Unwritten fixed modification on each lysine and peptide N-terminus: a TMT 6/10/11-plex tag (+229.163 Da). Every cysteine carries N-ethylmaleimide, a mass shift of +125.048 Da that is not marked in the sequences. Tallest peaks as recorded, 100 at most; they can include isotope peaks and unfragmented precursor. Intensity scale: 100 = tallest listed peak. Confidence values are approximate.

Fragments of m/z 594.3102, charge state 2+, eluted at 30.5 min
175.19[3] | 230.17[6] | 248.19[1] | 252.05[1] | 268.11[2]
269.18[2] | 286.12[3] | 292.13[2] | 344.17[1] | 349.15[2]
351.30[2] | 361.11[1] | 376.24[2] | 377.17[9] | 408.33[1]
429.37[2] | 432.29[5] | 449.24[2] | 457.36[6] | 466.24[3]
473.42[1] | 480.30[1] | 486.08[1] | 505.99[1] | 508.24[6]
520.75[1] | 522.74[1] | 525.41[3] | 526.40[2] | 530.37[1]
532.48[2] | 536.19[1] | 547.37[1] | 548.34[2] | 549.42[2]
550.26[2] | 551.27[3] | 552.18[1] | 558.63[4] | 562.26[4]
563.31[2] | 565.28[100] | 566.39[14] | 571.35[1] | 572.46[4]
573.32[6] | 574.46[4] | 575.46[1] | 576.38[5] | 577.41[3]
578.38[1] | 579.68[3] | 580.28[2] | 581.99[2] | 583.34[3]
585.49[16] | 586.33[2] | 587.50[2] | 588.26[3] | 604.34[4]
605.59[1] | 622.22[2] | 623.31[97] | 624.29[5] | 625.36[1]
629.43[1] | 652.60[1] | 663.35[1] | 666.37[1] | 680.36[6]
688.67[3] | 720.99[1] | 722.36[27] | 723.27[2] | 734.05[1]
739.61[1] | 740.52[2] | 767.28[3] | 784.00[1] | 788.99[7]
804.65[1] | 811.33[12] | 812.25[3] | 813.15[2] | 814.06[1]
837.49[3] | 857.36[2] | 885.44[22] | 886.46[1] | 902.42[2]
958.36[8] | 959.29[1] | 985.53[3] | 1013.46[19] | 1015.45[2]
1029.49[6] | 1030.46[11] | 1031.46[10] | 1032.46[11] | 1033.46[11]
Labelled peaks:
ion	m/z
y4	565.28
b3	623.31
b4	722.36
b5	885.44
b6	1013.46
p-H2O++	585.49
y4 iso1	566.39
y6	811.33
b1	377.17
b2	508.24
y5	680.36
b3 iso1	624.29
y3	466.24
y6 iso1	812.25
y2-NH3	286.12
y1	175.19
b4 iso1	723.27
a1	349.15
y4-NH3	548.34
b5 iso1	886.46
ID: FMDVYQR
Conf.: 99%
Runners-up: none close
Mods: only the fixed ones
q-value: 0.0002
Protein: Vascular endothelial growth factor A, long form (Vegfa, Q00731)
Location: 220-226
Organism: Mus musculus
Observed mass: 1186.606 Da
Order not shown by the fragments: none

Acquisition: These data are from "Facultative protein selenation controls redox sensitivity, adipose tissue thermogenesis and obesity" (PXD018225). The sample comes from Mus musculus. Proteins were proteolysed with trypsin. Which instrument and fragmentation? LTQ Orbitrap Velos and CID. Fragment tolerance: 0.5 m/z.